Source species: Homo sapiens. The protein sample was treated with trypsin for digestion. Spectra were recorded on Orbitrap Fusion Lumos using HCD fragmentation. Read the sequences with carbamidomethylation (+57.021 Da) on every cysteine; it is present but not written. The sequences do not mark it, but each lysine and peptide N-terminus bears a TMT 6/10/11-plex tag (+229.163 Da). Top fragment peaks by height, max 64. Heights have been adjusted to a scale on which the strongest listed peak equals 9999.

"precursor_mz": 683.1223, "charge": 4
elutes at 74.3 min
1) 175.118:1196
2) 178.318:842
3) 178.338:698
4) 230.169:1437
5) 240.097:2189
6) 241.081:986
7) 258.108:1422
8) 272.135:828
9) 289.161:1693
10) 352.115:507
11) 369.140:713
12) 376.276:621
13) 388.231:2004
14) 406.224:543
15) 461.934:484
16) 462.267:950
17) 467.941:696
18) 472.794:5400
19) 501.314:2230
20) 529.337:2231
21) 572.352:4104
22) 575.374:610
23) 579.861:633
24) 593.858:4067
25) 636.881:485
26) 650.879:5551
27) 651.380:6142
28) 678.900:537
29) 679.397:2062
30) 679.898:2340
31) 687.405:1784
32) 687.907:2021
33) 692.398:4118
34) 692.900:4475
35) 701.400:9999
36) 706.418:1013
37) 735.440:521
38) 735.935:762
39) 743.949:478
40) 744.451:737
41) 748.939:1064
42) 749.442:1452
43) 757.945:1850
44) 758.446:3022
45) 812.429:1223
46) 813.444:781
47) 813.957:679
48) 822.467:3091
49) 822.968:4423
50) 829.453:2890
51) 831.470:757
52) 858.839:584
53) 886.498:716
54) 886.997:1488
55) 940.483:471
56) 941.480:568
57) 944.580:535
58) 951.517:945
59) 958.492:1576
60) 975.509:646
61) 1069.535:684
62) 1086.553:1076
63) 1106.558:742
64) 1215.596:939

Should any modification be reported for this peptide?
Modifications to report: none.

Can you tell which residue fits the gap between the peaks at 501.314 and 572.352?
Gap of 71.038 observed, consistent with residue mass 71.037 for alanine (A).

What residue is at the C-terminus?
The residue is arginine (R).

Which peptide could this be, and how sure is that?
* EKIDLENTLEQEQEALVNR (99%)

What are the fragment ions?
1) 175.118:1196 y1
2) 178.318:842 ?
3) 178.338:698 ?
4) 230.169:1437 cleaved tag
5) 240.097:2189 internal EQ-H2O
6) 241.081:986 ?
7) 258.108:1422 internal EQ
8) 272.135:828 y2-NH3
9) 289.161:1693 y2
10) 352.115:507 ?
11) 369.140:713 ?
12) 376.276:621 ?
13) 388.231:2004 y3
14) 406.224:543 y7-H2O^2+
15) 461.934:484 ?
16) 462.267:950 ?
17) 467.941:696 ?
18) 472.794:5400 b4^2+
19) 501.314:2230 y4
20) 529.337:2231 b5^2+
21) 572.352:4104 y5
22) 575.374:610 ?
23) 579.861:633 ?
24) 593.858:4067 b6^2+
25) 636.881:485 ?
26) 650.879:5551 b7^2+
27) 651.380:6142 b7^2+ 13C
28) 678.900:537 ?
29) 679.397:2062 ?
30) 679.898:2340 ?
31) 687.405:1784 ?
32) 687.907:2021 ?
33) 692.398:4118 b8-H2O^2+
34) 692.900:4475 b8-H2O^2+ 13C
35) 701.400:9999 y6
36) 706.418:1013 ?
37) 735.440:521 ?
38) 735.935:762 ?
39) 743.949:478 ?
40) 744.451:737 ?
41) 748.939:1064 b9-H2O^2+
42) 749.442:1452 b9-H2O^2+ 13C
43) 757.945:1850 b9^2+
44) 758.446:3022 b9^2+ 13C
45) 812.429:1223 y7-NH3
46) 813.444:781 ?
47) 813.957:679 b10-NH3^2+
48) 822.467:3091 b10^2+
49) 822.968:4423 b10^2+ 13C
50) 829.453:2890 y7
51) 831.470:757 ?
52) 858.839:584 ?
53) 886.498:716 b11^2+
54) 886.997:1488 b11^2+ 13C
55) 940.483:471 y8-H2O
56) 941.480:568 ?
57) 944.580:535 b4
58) 951.517:945 ?
59) 958.492:1576 y8
60) 975.509:646 ?
61) 1069.535:684 y9-NH3
62) 1086.553:1076 y9
63) 1106.558:742 ?
64) 1215.596:939 y10

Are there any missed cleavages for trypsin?
1, on the C-terminal side of K2.